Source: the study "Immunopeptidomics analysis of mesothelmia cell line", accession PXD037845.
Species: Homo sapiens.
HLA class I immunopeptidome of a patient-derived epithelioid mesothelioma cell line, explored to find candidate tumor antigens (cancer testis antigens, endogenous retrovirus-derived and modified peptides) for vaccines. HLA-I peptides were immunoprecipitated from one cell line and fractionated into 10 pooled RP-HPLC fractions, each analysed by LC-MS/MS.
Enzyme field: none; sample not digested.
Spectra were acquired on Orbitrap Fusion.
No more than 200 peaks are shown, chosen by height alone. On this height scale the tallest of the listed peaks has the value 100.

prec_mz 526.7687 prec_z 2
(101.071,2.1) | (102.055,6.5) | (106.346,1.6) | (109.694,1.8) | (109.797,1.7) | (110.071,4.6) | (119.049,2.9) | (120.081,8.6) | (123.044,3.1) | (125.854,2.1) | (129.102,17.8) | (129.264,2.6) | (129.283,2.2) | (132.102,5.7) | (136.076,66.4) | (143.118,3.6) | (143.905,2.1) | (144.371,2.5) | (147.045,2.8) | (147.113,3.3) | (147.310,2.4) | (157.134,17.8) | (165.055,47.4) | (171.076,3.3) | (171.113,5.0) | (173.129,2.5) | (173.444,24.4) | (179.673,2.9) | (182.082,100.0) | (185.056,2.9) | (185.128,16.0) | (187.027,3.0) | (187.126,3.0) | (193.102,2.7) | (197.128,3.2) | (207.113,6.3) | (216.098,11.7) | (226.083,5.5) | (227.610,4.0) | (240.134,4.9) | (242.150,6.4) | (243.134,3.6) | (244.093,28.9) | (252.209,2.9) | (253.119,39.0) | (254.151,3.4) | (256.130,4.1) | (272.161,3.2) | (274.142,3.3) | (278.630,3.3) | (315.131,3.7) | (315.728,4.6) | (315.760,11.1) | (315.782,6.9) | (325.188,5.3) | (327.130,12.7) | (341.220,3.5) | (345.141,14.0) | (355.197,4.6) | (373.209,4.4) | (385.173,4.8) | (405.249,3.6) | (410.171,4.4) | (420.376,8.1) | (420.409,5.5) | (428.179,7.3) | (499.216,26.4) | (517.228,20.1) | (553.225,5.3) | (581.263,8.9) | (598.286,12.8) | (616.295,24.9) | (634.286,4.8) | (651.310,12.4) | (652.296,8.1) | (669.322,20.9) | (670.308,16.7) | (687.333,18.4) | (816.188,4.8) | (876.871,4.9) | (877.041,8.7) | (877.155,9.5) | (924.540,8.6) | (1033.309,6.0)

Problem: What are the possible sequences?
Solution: {"NETTAVALAY": 0.99}

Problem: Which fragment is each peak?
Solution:
  182.08 y1
  253.12 y2
  244.09 b2
  345.14 b3
  517.23 b5
  616.30 b6
  687.33 b7
  226.08 b2-18
  327.13 b3-18
  428.18 b4-18
  499.22 b5-18
  598.29 b6-18
  669.32 b7-18
  670.31 b7-17
  216.10 a2
  143.12 int(AV-28)
  157.13 int(AL-28)
  171.11 int(AV)
  185.13 int(AL)
  242.15 int(AVA)
  254.15 int(TAV-18)
  256.13 int(TTA-18)
  272.16 int(TAV)
  274.14 int(TTA)
  373.21 int(TTAV)
  102.06 Imm-E
  136.08 Imm-Y

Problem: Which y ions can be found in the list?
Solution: y1 and y2.

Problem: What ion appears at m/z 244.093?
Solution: m/z 244.093: b2, the first 2 residues (NE), charge 1+.

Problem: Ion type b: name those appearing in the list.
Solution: b2, b3, b5, b6 and b7.